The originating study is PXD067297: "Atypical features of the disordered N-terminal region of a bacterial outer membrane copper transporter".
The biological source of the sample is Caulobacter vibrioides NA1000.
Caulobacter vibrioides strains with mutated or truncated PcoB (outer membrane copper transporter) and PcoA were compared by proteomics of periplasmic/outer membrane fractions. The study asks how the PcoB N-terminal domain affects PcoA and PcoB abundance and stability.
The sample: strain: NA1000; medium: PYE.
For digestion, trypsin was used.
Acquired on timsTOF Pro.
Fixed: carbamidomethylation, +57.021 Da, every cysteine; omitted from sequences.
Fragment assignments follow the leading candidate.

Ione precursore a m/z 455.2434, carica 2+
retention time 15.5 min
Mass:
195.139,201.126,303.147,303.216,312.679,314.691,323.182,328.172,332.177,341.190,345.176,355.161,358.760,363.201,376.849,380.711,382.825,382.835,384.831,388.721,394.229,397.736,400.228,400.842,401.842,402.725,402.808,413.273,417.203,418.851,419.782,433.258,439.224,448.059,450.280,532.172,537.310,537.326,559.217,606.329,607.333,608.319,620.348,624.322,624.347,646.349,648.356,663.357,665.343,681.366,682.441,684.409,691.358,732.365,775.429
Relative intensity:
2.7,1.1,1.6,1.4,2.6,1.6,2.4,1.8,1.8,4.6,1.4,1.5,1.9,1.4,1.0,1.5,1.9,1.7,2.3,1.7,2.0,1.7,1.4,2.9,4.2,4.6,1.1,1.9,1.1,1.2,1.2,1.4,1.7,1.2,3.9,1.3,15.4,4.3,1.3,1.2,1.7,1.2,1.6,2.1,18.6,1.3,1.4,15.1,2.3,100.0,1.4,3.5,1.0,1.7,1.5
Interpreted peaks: 303.216 y2 | 450.280 y3 | 537.310 y4 | 624.347 y5 | 312.679 y5²⁺ | 681.366 y6 | 341.190 y6²⁺ | 397.736 y7²⁺ | 433.258 y3-NH3 | 606.329 y5-H2O | 663.357 y6-H2O | 332.177 y6-H2O²⁺ | 388.721 y7-H2O²⁺ | 355.161 b4-H2O | 201.126 a2 | 345.176 int LGSS | 363.201 int SFK
Call: DLGSSFKR (0.99)
Molecular formula: C39H64N12O13; Monoisotopic mass: 908.4716 Da; Precursor mass error: +0.7 ppm; Explained intensity: 71%; Protein's organism: Caulobacter vibrioides